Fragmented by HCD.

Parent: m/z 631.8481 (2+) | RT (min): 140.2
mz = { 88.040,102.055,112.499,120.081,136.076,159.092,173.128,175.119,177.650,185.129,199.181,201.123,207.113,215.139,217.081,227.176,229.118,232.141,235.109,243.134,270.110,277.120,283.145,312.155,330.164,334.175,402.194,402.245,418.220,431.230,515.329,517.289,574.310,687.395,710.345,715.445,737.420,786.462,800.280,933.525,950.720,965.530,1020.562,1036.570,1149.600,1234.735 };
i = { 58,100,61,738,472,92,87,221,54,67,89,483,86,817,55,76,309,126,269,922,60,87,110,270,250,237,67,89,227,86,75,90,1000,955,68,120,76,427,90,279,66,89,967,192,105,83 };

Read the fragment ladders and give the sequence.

In neutral form, the 2+ precursor at m/z 631.8481 has a mass of 1261.682 Da.

The y ladder begins at 19.018 (water plus a proton) and is read from the C-terminus:
y1 175.119: +156.101 = R
y2 232.141: +57.022 = G
y3 418.220: +186.079 = W
y4 517.289: +99.069 = V
y5 574.310: +57.021 = G
y6 687.395: +113.085 = L/I
y7 786.462: +99.067 = V
y8 933.525: +147.063 = F
y9 1020.562: +87.037 = S
y10 1149.600: +129.038 = E
Subtract the last y ion from the whole peptide (MH+): 113.09 = L/I

b series | from N-terminus | start H+ (1.007):
b2 243.134: +242.127 = tentatively E + L/I, or K + N, order unknown
b3 330.164: +87.030 = S

Spectrum assigned to IESFVLGVWGR (calc. 1261.682 Da). Telling L from I takes more than these masses.

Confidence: 99%
Identified fragments: 175.119: y1, 232.141: y2, 418.220: y3, 517.289: y4, 574.310: y5, 687.395: y6, 786.462: y7, 933.525: y8, 1020.562: y9, 1149.600: y10, 243.134: b2, 330.164: b3, 312.155: b3-H2O, 215.139: a2, 207.113: internal SF-CO, 217.081: internal ES, 235.109: internal SF, 334.175: internal SFV, 102.055: immonium E, 120.081: immonium F, 159.092: immonium W